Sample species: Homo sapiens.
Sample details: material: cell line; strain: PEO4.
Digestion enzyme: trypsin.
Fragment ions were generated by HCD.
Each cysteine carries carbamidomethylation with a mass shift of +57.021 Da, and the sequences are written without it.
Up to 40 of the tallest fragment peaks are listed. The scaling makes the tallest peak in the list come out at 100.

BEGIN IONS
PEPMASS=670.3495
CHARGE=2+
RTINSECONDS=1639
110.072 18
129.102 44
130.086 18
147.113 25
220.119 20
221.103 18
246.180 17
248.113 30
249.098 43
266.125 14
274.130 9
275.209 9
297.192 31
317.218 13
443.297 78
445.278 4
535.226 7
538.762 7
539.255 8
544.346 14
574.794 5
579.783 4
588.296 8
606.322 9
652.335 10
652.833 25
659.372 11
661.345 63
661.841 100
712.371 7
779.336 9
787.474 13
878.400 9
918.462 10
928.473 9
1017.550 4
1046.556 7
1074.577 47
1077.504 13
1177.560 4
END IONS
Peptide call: QHGTEKDVQAVK
Posterior probability: 0.99
Elemental formula: C56H94N18O20; Intensity explained: 69%; Organism: Homo sapiens; Observed mass: 1338.684 Da; Residues whose order the peaks leave open: T4-E5
Fragment ions: 147.113 -> y1+, 246.180 -> y2+, 317.218 -> y3+, 445.278 -> y4+, 544.346 -> y5+, 659.372 -> y6+, 787.474 -> y7+, 1017.550 -> y9+, 1074.577 -> y10+, 606.322 -> y11++, 266.125 -> b2+, 129.102 -> y1-H2O+, 130.086 -> y1-NH3+, 248.113 -> b2-H2O+, 249.098 -> b2-NH3+, 535.226 -> b5-H2O+, 779.336 -> b7-NH3+, 878.400 -> b8-NH3+, 1077.504 -> b10-NH3+, 538.762 -> b10-H2O++, 539.255 -> b10-NH3++, 588.296 -> b11-H2O++, 661.345 -> p-H2O++, 661.841 -> p-NH3++, 110.072 -> imm H